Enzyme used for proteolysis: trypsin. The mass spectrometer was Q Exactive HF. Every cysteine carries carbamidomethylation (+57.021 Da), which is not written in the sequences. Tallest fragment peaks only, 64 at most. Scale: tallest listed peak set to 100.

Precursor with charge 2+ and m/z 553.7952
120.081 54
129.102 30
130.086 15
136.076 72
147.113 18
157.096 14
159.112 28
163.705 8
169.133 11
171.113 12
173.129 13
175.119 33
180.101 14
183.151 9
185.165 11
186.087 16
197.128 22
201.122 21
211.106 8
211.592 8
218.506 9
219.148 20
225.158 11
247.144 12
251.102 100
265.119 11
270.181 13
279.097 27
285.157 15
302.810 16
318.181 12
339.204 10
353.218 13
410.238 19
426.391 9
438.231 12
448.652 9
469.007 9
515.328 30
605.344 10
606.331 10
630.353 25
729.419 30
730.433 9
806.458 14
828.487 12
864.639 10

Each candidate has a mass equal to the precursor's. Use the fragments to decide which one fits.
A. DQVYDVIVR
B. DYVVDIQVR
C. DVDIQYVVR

B, peptide DYVVDIQVR.

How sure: 0.99
Marked peaks:
Y immonium: 136.076
y1: 175.119
a2: 251.102
b2: 279.097
y4: 515.328
y5: 630.353
y6: 729.419
y7: 828.487